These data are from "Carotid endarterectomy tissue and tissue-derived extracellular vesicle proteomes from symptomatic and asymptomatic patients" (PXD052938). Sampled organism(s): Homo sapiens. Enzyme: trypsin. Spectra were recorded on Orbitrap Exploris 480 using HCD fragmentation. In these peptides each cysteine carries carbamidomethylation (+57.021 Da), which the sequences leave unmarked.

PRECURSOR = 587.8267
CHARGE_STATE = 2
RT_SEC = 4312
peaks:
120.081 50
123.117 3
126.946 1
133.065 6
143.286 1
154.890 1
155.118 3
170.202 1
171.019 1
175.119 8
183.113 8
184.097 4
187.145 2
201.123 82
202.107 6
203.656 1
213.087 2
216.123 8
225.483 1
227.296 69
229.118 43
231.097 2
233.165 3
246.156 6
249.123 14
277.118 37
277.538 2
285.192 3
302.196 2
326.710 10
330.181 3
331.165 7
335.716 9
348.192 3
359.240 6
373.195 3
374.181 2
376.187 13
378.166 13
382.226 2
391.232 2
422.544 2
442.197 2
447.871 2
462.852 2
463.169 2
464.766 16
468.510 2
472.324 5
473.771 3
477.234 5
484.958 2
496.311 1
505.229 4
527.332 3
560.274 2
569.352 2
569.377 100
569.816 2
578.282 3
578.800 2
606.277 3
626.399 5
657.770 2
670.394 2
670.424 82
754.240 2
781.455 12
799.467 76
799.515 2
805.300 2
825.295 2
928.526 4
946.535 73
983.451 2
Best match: N[+0.9840]LFETPILAR
How sure: almost certain, 98%
Monoisotopic mass: 1173.6394 Da; Mass error: -0.4 ppm; Bond coverage: 8 of 9; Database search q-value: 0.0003; From protein: Lactadherin (MFGE8, Q08431); Protein's organism: Homo sapiens; Neutral mass: 1173.639 Da; Residues whose order the peaks leave open: N1-L2
Peak labels:
- y5, 569.377
- a2, 201.123
- y6, 670.424
- y7, 799.467
- y8, 946.535
- immonium F, 120.081
- b2, 229.118
- int(FE), 277.118
- y8-H2O^2, 464.766
- int(FE-CO), 249.123
- b3, 376.187
- int(FET), 378.166
- y7-H2O, 781.455
- y6-H2O^2, 326.710
- y6^2, 335.716
- y1, 175.119
- y3, 359.240
- y2, 246.156
- y4, 472.324
- a4, 477.234
- y8-H2O, 928.526
- b4, 505.229
- b5, 606.277
- y5^2, 285.192
- a5, 578.282
- y8^2, 473.771
- a3, 348.192
- y7-H2O^2, 391.232
- int(ET), 231.097
- int(ET-H2O), 213.087